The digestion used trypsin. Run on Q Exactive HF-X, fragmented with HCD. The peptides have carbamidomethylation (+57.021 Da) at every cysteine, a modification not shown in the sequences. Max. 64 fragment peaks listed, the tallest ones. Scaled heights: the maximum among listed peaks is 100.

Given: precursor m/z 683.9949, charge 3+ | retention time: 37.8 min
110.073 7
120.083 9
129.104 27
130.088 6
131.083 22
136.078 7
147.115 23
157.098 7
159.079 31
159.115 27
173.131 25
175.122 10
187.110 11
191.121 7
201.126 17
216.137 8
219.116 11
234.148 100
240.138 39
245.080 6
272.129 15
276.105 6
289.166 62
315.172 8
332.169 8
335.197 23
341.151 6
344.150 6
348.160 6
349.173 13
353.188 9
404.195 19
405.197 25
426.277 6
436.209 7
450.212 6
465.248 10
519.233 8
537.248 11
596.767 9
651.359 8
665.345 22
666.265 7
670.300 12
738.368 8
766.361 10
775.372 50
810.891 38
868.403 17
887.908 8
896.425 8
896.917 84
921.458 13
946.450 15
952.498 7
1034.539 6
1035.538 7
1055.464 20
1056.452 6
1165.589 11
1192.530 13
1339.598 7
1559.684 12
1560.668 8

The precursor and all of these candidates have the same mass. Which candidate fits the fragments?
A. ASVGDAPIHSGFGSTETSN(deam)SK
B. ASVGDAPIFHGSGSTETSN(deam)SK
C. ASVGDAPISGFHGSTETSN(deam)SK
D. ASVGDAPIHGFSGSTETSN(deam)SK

B, ASVGDAPIFHGSGSTETSN(deam)SK. b and y ions with a match: 14 for A, 16 for B, 14 for C and 14 for D.

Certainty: secure, 99%
Ion assignments: 147.115 (y1), 234.148 (y2), 349.173 (y3), 436.209 (y4), 1055.464 (y11), 1192.530 (y12), 596.767 (y12^2+), 1339.598 (y13), 670.300 (y13^2+), 775.372 (y15^2+), 810.891 (y16^2+), 868.403 (y17^2+), 896.917 (y18^2+), 946.450 (y19^2+), 159.079 (b2), 315.172 (b4), 129.104 (y1-18), 130.088 (y1-17), 216.137 (y2-18), 519.233 (y11-18^2+), 766.361 (y15-18^2+), 887.908 (y18-18^2+), 240.138 (b3-18), 131.083 (a2), 157.098 (int(VG)), 159.115 (int(SV-28)), 187.110 (int(SV)), 272.129 (int(VGD)), 341.151 (int(GDAP)), 110.073 (imm H), 120.083 (imm F)